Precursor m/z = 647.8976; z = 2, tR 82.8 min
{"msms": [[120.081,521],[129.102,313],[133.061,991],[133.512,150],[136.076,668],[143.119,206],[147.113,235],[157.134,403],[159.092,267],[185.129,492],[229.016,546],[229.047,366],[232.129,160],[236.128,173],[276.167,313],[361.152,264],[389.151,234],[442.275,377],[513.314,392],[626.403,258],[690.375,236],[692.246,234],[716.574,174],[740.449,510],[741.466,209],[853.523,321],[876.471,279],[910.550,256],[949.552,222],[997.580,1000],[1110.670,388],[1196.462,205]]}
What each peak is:
* 513.31 = y5
* 626.40 = y6
* 740.45 = y7
* 910.55 = y9
* 997.58 = y10
* 1110.67 = y11
* 185.13 = b2
* 442.28 = b5
* 853.52 = b9
* 157.13 = a2
Best hit: AIISGLNLAPVAR (confidence 0.99)
Modified residues: none; Formula: C58H103N17O16; Calculated monoisotopic mass: 1293.7769 Da; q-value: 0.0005; Source protein: Rap guanine nucleotide exchange factor 2 (RAPGEF2, Q9Y4G8); Taxon: Homo sapiens; Observed mass: 1293.781 Da; Cleavage: one end was not made by the enzyme

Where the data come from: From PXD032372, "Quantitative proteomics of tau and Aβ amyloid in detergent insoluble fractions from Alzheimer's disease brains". The sample is from Homo sapiens. Conditions of this sample: material: frontal cortex; clinical group: Alzheimer's disease. Protease: trypsin. Fragment spectra were generated by HCD and measured on Orbitrap Eclipse.